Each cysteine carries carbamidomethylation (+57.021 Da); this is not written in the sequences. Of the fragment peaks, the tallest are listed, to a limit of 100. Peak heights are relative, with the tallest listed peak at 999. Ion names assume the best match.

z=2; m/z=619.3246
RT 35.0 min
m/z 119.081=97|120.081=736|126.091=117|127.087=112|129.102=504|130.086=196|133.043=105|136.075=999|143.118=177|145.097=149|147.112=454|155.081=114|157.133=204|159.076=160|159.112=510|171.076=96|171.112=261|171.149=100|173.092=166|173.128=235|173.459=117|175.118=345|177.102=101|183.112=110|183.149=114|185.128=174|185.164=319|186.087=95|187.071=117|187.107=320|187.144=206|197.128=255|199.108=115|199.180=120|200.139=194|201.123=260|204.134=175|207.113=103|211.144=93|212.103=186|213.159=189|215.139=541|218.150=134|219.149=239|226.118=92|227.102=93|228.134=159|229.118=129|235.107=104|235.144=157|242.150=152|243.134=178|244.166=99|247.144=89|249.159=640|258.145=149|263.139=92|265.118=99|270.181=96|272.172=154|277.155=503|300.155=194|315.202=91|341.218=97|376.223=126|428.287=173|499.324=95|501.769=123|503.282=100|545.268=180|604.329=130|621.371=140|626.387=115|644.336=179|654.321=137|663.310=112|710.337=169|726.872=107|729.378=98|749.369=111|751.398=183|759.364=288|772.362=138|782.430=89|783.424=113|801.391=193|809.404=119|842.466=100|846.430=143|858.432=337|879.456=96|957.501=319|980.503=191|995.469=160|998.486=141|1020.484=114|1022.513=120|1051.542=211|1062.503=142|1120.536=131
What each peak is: 147.11 is y1 +K | 204.13 is y2 +G | 503.28 is y5 +GLE | 604.33 is y6 +T | 751.40 is y7 +F | 879.46 is y8 +Q | 980.50 is y9 +T | 1051.54 is y10 +A | 187.11 is b2 +SV | 258.15 is b3 +A | 129.10 is y1-H2O | 130.09 is y1-NH3 | 159.11 is a2 | 120.08 is immonium F
Leading candidate: SVATQFTGLEGK, near certain
Formula: C54H88N14O19
Share of listed intensity explained: 21%
Cleavages seen: 8 of 11
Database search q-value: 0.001
Termini: one end was not made by the enzyme
Residues the ladder does not order: S1-V2, G8-E10

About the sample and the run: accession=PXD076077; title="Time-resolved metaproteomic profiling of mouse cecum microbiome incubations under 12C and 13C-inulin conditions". Enzyme: trypsin. Acquisition details: instrument Orbitrap Fusion, fragmentation HCD.